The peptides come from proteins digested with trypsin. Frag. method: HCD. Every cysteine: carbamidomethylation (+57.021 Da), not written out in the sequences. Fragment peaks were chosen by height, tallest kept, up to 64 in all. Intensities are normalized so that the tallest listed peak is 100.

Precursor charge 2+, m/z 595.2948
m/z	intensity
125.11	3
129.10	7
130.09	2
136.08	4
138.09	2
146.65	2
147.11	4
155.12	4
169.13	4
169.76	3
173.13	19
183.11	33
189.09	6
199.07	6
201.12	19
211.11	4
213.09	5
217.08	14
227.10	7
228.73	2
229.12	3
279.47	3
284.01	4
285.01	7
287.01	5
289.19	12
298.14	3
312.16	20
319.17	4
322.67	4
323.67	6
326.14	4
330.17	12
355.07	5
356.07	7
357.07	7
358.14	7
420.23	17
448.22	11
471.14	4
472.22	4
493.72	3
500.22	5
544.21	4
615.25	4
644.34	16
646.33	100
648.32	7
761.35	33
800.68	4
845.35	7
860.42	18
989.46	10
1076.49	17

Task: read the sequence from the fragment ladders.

The neutral mass calculated from the precursor m/z 595.2948 and charge 2+ is 1188.575 Da.

y ladder, read from the C-terminal end, beginning with water plus a proton (19.018):
y1 147.11: +128.09 = K
y3 289.19: +142.08 = perhaps A + A
y4 420.23: +131.04 = M
y6 646.33: +226.10 = maybe E + P; order not shown
y7 761.35: +115.02 = D
y8 860.42: +99.07 = V
y9 989.46: +129.04 = perhaps E
y10 1076.49: +87.03 = S
From the final y ion to the full peptide (MH+): 113.09 = L/I

Reading the b ions from the N-terminus, with a proton (1.007) as the start:
b2 201.12: +200.11 = maybe L/I + S, or T + V; order not shown
b3 330.17: +129.05 = perhaps E

Combined: LS[129.05 Da]VD[226.10 Da]M[142.08 Da]K. These steps give only the mass of each gap. I and L are not distinguished.

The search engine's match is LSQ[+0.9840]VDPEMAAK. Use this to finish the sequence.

The gap of 129.05 is Q[+0.9840], calculated 129.043.
The gap of 226.10 is PE, calculated 226.095.
The gap of 142.08 is AA, calculated 142.074.
Peptide mass: 1188.570 Da (calculated).

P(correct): 0.99
Peak annotations:
129.10 y(1)-H2O
130.09 y(1)-NH3
147.11 y(1)
173.13 a(2)
183.11 b(2)-H2O
189.09 internal SQ[+0.9840]-CO
199.07 internal SQ[+0.9840]-H2O
201.12 b(2)
213.09 internal DP
217.08 internal SQ[+0.9840]
227.10 internal PE
229.12 internal Q[+0.9840]V
289.19 y(3)
312.16 b(3)-H2O
323.67 y(6) 2+
330.17 b(3)
358.14 internal PEM
420.23 y(4)
500.22 internal PEMAA
646.33 y(6)
761.35 y(7)
860.42 y(8)
989.46 y(9)
1076.49 y(10)